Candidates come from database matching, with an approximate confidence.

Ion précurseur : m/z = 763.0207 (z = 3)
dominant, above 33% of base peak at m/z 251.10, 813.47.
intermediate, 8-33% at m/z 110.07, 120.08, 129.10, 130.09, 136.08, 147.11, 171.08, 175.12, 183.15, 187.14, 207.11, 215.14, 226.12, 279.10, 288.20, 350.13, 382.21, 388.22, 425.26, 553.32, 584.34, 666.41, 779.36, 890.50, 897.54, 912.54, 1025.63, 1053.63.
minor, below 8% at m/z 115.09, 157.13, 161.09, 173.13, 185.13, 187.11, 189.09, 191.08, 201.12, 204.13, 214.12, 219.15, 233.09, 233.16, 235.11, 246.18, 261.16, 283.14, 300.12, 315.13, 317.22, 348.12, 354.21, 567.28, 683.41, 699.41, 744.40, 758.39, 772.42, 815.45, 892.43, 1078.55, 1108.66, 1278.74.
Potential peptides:
1. DYSTEGM(ox)SNNM(ox)LVFLQHLR (prob. 99%)
PTMs: oxidation on M7 and oxidation on M11
Formula: C97H151N27O33S2
Calculated monoisotopic mass: 2286.0409 Da
Share of listed intensity explained: 52%
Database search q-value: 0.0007
Observed mass: 2286.040 Da
Assigned peaks:
251.10  a2
813.47  y6
912.54  y7
120.08  F immonium
136.08  Y immonium
175.12  y1
279.10  b2
666.41  y5
425.26  y3
553.32  y4
1025.63  y8
110.07  H immonium
171.08  int ST-H2O
288.20  y2
348.12  b3-H2O
233.16  int FL-CO
744.40  y12²⁺
261.16  int FL
161.09  int ST-CO
189.09  int ST
1108.66  y9-CH4SO

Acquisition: Organisms in this study: Spodoptera frugiperda and Trichoplusia ni. The sample: strain: Sf21; material: cells; extract: tryptic peptides, high pH reversed-phase prefractionated; method: MaxQuant Andromeda peak list, HCD FTMS. The proteins had been digested by trypsin. Where isotope peaks gave a fragment's charge, it was converted to its singly charged m/z.